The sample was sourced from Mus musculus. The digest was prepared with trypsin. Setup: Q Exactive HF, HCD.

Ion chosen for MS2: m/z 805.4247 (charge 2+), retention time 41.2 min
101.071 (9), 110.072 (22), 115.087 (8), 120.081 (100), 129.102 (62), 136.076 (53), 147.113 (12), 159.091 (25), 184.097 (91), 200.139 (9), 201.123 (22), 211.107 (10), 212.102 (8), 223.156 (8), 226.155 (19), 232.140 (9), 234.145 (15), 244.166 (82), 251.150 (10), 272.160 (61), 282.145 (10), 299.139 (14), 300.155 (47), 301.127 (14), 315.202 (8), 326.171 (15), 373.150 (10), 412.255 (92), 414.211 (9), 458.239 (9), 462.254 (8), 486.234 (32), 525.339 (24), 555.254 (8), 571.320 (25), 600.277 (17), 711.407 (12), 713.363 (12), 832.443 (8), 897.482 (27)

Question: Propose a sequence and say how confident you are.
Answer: K(+100.02)AWNIWADIPAPK
Probability: 99%

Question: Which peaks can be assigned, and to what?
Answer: 129.10: y1-18 | 147.11: y1 | 159.09: Imm-W | 201.12: a1 | 226.16: y2-18 | 244.17: y2 | 272.16: a2 | 282.15: b2-18 | 300.16: b2 | 301.13: internal-WN | 315.20: y3 | 326.17: internal-DIP | 373.15: internal-WAD | 412.26: y4 | 414.21: internal-WNI | 458.24: a3 | 486.23: b3 | 525.34: y5 | 600.28: b4 | 711.41: y7 | 713.36: b5 | 897.48: y8

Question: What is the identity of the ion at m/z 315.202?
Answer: Peak m/z 315.202 -> y3: the last 3 residues (APK), charge 1+.